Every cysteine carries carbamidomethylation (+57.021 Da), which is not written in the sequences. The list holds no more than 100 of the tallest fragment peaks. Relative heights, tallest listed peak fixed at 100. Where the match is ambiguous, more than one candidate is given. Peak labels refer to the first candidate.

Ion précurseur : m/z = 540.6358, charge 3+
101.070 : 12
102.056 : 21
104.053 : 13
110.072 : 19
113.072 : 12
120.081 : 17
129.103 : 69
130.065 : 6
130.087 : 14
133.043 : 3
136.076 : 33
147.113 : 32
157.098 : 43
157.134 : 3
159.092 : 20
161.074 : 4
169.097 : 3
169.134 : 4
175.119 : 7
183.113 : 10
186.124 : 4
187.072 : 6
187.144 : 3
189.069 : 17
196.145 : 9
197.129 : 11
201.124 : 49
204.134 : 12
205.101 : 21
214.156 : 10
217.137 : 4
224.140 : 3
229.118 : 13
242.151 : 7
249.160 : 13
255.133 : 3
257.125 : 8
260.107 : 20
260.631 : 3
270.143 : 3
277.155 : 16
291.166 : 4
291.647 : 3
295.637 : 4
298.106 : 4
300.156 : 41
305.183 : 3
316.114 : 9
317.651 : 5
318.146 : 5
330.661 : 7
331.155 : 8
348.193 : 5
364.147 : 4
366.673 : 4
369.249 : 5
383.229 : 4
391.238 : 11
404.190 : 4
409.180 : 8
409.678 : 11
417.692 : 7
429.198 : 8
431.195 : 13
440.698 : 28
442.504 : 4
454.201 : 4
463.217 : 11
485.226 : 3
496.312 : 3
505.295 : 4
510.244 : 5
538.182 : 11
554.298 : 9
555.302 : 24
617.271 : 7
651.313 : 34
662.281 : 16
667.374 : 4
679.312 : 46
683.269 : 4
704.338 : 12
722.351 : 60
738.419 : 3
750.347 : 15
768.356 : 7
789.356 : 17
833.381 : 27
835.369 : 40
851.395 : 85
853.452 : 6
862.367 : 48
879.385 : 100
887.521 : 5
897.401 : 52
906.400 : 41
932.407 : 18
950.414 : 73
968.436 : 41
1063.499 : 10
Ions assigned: 147.113 -> y(1), 204.134 -> y(2), 305.183 -> y(3), 505.295 -> y(5), 887.521 -> y(9), 129.103 -> y(1)-H2O, 130.087 -> y(1)-NH3, 186.124 -> y(2)-H2O, 205.101 -> a(2), 104.053 -> immonium M
Peptide: TMGMALKPATLLSTGK
Chance of being right: 90%
Modifications: none | Formula: C70H126N18O21S2 | Monoisotopic mass: 1618.8786 Da | Precursor error: +4.3 ppm | Explained intensity: 11% | Backbone bonds with an ion: 5 of 15 | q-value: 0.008 | Observed mass: 1618.886 Da
Likely co-fragmented peptide: VEDALYLMK (2+), giving 229.118 -> b(2), 391.238 -> y(3), 554.298 -> y(4), 738.419 -> y(6), 853.452 -> y(7)

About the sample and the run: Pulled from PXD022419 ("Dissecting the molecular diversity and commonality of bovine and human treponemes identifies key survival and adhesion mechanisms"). Sample details: material: cell pellet. Digest: trypsin. Recorded on Q Exactive.